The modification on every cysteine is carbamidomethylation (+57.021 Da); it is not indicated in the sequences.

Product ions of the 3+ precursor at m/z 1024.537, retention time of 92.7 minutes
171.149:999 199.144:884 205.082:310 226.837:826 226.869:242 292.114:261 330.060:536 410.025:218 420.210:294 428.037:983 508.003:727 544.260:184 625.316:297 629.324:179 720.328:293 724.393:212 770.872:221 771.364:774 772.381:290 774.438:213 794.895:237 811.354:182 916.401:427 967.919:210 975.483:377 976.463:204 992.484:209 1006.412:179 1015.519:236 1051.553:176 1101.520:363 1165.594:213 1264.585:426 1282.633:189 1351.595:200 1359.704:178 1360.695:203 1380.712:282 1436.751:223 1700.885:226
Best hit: VVIDESVIDGQ(+0.98)SKPLLIYGKPEAQQASGE, probability 55% or VVIDESVIDGQSKPLLIYGKPEAQQASGE picked at isotope +1, probability 35%
Organism: Escherichia coli
Peak labels for the leading candidate: y2 = 205.082 | y3 = 292.114 | y9 = 916.401 | y11 = 1101.520 | y12 = 1264.585 | y16 = 1700.885 | y20^2 = 1051.553 | y22^2 = 1165.594 | b2 = 199.144 | b6-H2O = 625.316 | b7-H2O = 724.393 | a2 = 171.149

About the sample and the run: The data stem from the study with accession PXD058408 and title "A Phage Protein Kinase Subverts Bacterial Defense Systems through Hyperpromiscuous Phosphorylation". Species: Escherichia coli. Recorded for this sample: material: cells. The protease used was trypsin. Fragmented using HCD.